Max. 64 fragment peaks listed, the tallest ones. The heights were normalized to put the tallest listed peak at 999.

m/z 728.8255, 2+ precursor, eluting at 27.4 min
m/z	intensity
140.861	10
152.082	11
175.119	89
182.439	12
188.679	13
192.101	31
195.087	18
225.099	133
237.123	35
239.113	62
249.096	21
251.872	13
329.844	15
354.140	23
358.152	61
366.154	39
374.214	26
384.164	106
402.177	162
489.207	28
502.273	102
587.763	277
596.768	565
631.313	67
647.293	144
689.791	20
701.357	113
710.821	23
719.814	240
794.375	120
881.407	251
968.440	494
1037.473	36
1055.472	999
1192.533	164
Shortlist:
1) YTHSSSYEQAQR: 0.99
Modifications: none | Elemental formula: C61H89N19O23 | Calculated mass: 1455.6379 Da | Matched intensity: 90% | Cleavages seen: 10 of 11
Peak labels:
m/z 1055.47: y9
m/z 596.77: y10^2
m/z 968.44: y8
m/z 587.76: y10-H2O^2
m/z 881.41: y7
m/z 719.81: prec-H2O^2
m/z 1192.53: y10
m/z 402.18: b3
m/z 647.29: y11^2
m/z 225.10: internal-HS
m/z 794.38: y6
m/z 384.16: b3-H2O
m/z 502.27: y4
m/z 175.12: y1
m/z 631.31: y5
m/z 239.11: internal-TH
m/z 237.12: a2
m/z 489.21: b4
m/z 374.21: y3

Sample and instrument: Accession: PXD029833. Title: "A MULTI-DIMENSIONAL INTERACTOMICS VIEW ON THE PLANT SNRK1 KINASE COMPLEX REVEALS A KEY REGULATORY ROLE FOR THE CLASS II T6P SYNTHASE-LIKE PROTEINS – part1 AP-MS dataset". The biological material was derived from Arabidopsis thaliana. The protein sample was treated with trypsin for digestion.